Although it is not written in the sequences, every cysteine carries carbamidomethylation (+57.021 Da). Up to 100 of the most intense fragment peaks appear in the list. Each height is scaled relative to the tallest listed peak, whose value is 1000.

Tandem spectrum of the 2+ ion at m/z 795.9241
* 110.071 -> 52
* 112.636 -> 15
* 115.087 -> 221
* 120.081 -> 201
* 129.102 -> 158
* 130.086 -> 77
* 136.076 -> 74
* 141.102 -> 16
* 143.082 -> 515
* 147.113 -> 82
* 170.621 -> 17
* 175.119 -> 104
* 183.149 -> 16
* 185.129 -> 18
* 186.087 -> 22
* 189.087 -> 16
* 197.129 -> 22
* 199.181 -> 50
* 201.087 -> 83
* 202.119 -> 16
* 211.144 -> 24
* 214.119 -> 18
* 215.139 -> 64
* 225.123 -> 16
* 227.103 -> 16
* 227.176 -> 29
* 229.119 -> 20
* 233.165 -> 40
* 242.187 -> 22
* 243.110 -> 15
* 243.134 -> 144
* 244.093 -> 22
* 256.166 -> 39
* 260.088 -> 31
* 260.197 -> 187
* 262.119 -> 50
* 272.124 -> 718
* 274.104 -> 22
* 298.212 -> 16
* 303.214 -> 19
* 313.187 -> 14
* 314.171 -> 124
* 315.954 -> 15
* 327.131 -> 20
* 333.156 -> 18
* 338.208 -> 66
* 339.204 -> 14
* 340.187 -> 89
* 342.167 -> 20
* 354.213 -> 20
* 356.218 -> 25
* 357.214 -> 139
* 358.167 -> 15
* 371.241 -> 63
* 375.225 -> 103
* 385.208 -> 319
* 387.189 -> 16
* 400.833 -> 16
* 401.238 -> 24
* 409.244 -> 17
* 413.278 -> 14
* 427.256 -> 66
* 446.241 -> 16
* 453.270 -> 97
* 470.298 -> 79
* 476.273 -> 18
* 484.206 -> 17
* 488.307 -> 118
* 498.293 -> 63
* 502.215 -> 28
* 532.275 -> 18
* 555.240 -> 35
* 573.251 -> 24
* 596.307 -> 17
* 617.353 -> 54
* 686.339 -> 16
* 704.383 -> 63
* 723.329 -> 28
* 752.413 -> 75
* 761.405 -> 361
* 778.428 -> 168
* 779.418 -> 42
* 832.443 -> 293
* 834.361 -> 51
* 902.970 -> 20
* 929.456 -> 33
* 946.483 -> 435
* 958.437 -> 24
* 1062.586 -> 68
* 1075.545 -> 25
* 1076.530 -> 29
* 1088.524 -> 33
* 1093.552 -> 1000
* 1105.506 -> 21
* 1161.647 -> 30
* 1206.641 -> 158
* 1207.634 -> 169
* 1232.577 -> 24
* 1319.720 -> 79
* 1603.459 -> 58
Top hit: AAELLFNAGSELDLK
How sure: almost certain
Runners-up: none found
Elemental formula: C71H115N17O24
Calculated mass: 1589.8301 Da
Error: +2.2 ppm
Intensity explained: 76%
Cleavages seen: 13 of 14
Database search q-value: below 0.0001
Peak labels: y(10) at 1093.552 | b(3) at 272.124 | b(2) at 143.082 | y(9) at 946.483 | y(7) at 761.405 | b(4) at 385.208 | y(8) at 832.443 | a(2) at 115.087 | imm. F at 120.081 | y(2) at 260.197 | y(1)-H2O at 129.102 | y(11) at 1206.641 | int. EL at 243.134 | y(3)-H2O at 357.214 | int. AEL at 314.171 | y(4) at 488.307 | y(3) at 375.225 | int. AE at 201.087 | y(1) at 147.113 | y(12) at 1319.720 | y(4)-H2O at 470.298 | y(1)-NH3 at 130.086 | int. ELL-H2O at 338.208 | int. AELL at 427.256 | int. EL-CO at 215.139 | b(5) at 498.293 | y(6) at 704.383 | y(5) at 617.353 | int. LL-CO at 199.181 | int. FN at 262.119 | y(9)-NH3 at 929.456 | y(10)-NH3 at 1076.530 | int. LL at 227.176 | int. ELL at 356.218 | y(10)-H2O at 1075.545 | int. GSE at 274.104 | int. NA at 186.087 | y(2)-H2O at 242.187 | int. LD at 229.119 | int. FNA at 333.156 | int. EL-H2O at 225.123 | int. LFNA at 446.241 | int. GSEL at 387.189 | int. NAG at 243.110

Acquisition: Species of origin: Schistosoma mansoni. Sample details: material: esophageal fragment; time: adult, 45 days after mouse infection. Protease: trypsin.